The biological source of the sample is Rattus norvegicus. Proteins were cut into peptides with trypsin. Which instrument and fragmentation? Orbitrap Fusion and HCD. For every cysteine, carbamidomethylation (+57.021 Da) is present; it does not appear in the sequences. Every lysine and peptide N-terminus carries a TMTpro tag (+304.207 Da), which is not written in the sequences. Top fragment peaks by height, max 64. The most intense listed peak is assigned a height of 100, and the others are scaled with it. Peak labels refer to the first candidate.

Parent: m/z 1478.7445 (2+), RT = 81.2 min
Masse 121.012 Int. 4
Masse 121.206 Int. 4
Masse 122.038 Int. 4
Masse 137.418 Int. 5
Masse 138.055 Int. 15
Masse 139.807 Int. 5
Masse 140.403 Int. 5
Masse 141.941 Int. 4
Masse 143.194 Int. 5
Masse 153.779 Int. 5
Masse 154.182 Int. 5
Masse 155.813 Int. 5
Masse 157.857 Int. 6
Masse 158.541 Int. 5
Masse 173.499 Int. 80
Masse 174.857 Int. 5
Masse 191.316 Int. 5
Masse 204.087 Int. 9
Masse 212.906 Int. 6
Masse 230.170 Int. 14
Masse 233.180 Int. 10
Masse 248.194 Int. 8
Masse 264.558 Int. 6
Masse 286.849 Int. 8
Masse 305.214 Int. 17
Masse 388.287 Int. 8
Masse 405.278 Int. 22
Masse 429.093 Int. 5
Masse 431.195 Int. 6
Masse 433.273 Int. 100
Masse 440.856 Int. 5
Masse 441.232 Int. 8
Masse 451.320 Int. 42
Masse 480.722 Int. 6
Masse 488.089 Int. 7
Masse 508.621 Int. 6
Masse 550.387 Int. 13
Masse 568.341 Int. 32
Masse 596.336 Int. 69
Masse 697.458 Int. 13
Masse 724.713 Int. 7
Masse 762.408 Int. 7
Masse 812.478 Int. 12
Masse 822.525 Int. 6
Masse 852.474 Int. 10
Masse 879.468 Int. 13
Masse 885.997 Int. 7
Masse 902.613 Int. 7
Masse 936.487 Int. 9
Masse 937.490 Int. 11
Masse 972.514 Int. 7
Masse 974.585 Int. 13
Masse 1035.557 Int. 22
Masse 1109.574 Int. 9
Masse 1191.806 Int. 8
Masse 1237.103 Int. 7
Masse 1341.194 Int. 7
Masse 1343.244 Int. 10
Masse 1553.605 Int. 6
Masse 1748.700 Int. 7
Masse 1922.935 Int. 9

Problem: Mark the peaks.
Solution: 433.27 b1; 596.34 b2; 451.32 y1; 568.34 a2; 405.28 a1; 1035.56 b6; 305.21 whole tag; 879.47 b4; 697.46 y3; 550.39 y2; 812.48 y4; 1109.57 y6; 936.49 b5; 972.51 y5

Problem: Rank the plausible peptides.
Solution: QYPWGVVQVENENHCDFVK (0.99)

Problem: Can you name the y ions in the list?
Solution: y1, y2, y3, y4, y5 and y6.

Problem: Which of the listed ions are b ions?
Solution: b1, b2, b4, b5 and b6.

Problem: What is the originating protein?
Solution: Septin-8 (Septin8, B0BNF1), residues 257 to 275 (shared; other genes: 1).

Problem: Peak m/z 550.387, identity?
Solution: m/z 550.387 is y2: the last 2 residues (VK), charge 1+.